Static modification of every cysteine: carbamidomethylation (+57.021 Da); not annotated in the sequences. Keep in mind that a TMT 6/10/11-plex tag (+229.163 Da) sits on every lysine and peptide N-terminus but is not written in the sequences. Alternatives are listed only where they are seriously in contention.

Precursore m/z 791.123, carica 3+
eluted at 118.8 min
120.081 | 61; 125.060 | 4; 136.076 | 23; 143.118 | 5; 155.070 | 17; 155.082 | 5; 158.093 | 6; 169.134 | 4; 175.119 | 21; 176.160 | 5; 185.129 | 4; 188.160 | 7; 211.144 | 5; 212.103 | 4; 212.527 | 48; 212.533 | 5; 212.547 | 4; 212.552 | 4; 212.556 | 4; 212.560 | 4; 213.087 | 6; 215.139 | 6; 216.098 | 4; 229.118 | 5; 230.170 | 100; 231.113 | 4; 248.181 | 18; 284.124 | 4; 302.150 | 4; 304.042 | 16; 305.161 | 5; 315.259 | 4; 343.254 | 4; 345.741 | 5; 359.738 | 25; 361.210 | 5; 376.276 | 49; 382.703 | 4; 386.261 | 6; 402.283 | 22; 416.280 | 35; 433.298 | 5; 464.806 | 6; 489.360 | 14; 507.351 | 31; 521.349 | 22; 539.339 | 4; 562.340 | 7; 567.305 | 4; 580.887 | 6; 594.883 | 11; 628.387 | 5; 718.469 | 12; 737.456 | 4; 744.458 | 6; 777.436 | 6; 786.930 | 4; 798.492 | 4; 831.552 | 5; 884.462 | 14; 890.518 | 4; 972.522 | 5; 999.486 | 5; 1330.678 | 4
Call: MKLPIFIADAFTATAFR
Confidence: near certain, 99%
Modified residues: only the fixed ones | Formula: C107[13C]8H181N23[15N]2O26S | Matched intensity: 45% | Cleavages seen: 9 of 16 | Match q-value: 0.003
Fragment ions: 230.17: cleaved tag | 120.08: imm(F) | 416.28: b3²⁺ | 359.74: b2²⁺ | 521.35: b5²⁺ | 175.12: y1 | 884.46: y8 | 718.47: b2 | 594.88: b6²⁺ | 744.46: b9²⁺ | 464.81: b4²⁺ | 158.09: y1-NH3 | 831.55: b3 | 361.21: b1 | 305.16: y2-NH3 | 999.49: y9 | 1330.68: y12

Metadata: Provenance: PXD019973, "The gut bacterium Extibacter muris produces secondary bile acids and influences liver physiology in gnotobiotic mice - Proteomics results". The sample originates from Mus musculus. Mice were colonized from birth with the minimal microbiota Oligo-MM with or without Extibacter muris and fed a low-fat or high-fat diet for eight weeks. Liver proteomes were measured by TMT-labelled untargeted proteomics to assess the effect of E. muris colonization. Recorded for this sample: material: liver. The proteins were cleaved with trypsin. The spectra were recorded on Q Exactive HF.